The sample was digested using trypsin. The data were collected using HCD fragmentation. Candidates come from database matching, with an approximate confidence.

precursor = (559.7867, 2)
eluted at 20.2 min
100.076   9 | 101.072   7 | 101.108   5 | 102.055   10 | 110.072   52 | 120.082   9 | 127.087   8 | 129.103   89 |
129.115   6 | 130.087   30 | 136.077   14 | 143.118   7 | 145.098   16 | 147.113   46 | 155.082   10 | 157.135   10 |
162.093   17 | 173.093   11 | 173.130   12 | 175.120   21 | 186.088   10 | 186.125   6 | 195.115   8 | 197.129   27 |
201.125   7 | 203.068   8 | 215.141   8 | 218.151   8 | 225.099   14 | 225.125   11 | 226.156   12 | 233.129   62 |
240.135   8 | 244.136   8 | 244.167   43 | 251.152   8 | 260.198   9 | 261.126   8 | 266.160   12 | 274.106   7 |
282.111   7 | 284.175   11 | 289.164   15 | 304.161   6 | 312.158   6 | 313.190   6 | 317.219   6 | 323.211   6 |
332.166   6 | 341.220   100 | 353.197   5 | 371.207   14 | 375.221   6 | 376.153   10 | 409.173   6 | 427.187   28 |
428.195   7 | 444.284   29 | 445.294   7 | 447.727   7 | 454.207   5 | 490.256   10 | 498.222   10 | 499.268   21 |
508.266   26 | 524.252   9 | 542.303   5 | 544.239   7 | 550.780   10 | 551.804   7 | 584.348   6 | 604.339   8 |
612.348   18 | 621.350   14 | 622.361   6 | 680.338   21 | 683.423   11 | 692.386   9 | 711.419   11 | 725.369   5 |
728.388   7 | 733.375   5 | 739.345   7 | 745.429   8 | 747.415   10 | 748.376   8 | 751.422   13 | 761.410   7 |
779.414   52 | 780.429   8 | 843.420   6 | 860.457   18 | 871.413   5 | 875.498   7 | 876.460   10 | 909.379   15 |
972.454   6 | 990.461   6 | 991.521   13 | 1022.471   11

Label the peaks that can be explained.
y1 +K = 147.11, y2 +H = 284.18, y3 +S = 371.21, y4 +H = 508.27, y5 +L = 621.35, y6 +A = 692.39, y8++ +SD = 447.73, b2 +[Gln->pyro-Glu]-QL = 225.13, b3 +S = 312.16, b4 +D = 427.19, b5 +A = 498.22, b9 = 972.45, y1-H2O = 129.10, y1-NH3 = 130.09, y2-H2O = 266.16, y3-H2O = 353.20, y4-H2O = 490.26, b4-H2O = 409.17, a2 = 197.13, precursor-H2O++ = 550.78, internal-SDA = 274.11, immonium Q = 101.07, immonium K = 101.11, immonium H = 110.07

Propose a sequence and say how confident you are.
[Gln->pyro-Glu]-QLSDALHSHK
Est. probability: 0.99

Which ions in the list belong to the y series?
y1, y2, y3, y4, y5, y6 and y8.

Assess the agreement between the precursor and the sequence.
Calc. m/z 559.7831, error +6.5 ppm.

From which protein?
Glycine dehydrogenase (decarboxylating), mitochondrial (GCV2, P49095), residues 296 to 305.

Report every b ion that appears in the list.
b2, b3, b4, b5 and b9.